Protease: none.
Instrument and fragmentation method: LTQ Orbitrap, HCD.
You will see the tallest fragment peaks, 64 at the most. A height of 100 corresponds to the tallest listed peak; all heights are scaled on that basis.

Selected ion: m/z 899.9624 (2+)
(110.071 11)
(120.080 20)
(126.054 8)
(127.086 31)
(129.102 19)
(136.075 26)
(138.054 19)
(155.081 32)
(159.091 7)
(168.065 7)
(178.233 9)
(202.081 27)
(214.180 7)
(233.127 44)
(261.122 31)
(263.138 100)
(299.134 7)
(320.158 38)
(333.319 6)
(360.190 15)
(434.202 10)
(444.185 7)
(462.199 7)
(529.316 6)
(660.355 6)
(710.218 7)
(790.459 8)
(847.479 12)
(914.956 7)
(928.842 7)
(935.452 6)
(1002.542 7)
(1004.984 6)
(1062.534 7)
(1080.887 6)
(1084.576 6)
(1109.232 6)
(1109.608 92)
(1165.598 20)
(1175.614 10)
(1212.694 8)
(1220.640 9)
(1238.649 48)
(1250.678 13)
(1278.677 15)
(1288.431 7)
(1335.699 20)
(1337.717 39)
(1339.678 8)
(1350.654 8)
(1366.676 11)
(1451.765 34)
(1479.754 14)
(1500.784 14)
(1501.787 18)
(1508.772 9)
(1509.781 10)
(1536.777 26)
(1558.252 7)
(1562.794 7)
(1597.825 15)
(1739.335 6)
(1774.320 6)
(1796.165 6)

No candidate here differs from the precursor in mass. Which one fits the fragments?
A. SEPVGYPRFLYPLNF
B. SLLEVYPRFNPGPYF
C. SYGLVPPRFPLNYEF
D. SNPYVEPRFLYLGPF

D, sequence SNPYVEPRFLYLGPF.

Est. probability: 99%
Peak annotations:
ion	m/z
y2	263.14
y9	1109.61
y10	1238.65
int(PY-CO)	233.13
y11	1337.72
y3	320.16
a12	1451.77
int(GP)	155.08
int(PY)	261.12
int(GP-CO)	127.09
b2	202.08
Imm-Y	136.08
b13	1536.78
Imm-F	120.08
y12 13C	1501.79
int(PYV)	360.19
y13	1597.83
y12	1500.78
b12	1479.75
b11	1366.68
a4	434.20
a13 13C	1509.78
y10-H2O	1220.64
a13	1508.77
int(PRFLYL)	790.46
b3	299.13
b4-H2O	444.19
b4	462.20
y11-H2O^2	660.36